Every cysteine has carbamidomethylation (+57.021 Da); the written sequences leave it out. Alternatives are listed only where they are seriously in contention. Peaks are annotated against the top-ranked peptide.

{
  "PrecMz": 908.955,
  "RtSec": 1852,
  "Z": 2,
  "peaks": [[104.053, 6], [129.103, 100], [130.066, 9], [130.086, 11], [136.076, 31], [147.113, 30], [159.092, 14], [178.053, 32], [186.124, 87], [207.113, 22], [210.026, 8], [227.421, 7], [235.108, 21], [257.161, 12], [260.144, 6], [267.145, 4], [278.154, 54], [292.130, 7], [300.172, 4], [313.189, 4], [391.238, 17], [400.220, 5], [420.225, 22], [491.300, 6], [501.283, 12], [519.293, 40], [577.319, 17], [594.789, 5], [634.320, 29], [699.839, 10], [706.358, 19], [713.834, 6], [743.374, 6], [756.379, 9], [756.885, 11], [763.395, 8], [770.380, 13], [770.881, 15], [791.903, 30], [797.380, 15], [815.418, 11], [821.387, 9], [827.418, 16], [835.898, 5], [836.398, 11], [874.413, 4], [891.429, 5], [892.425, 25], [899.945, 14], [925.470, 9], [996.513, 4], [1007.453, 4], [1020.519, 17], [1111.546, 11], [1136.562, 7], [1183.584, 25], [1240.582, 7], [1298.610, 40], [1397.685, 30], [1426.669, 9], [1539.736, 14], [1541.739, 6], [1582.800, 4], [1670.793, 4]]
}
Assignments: immonium M = 104.053 | y1-H2O = 129.103 | y1-NH3 = 130.086 | immonium Y = 136.076 | y1 = 147.113 | immonium W = 159.092 | internal GK = 186.124 | a2 = 207.113 | b2 = 235.108 | internal AGK = 257.161 | y2-H2O = 260.144 | y2 = 278.154 | b3 = 292.130 | internal WL = 300.172 | y3 = 391.238 | internal GKVD = 400.220 | b4 = 420.225 | a5 = 491.300 | b5-H2O = 501.283 | b5 = 519.293 | y4 = 577.319 | b6 = 634.320 | y5 = 706.358 | b12(2+) = 713.834 | y12(2+) = 763.395 | b13(2+) = 770.380 | b13(2+) isotope = 770.881 | y13(2+) = 791.903 | b7 = 797.380 | y6 = 821.387 | y14(2+) = 827.418 | b14(2+) = 835.898 | y7-H2O = 874.413 | y7 = 892.425 | precursor-H2O(2+) = 899.945 | b8 = 925.470 | b9 = 996.513 | y8 = 1020.519 | b10 = 1111.546 | y9 = 1183.584 | b11 = 1240.582 | y10 = 1298.610 | y11 = 1397.685 | b12 = 1426.669 | b13 = 1539.736 | y13 = 1582.800 | b14 = 1670.793
Possible sequences:
- YAGKVDYKAN[+0.9840]EWLMK	high
PTMs: deamidation on N10; Elemental formula: C84H125N19O24S; Calculated mass: 1815.8866 Da; Share of listed intensity explained: 86%; Protein match: Myosin-14 (MYH14, Q7Z406); Protein's organism: Homo sapiens

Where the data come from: Sample from Homo sapiens. The sample: strain: HUVEC; material: endothelial cell lysate immunoprecipitate; treatment: VEGF; time: 60 min; method: nanoLC-MS/MS Q Exactive, label-free DDA. The spectra were recorded with HCD fragmentation.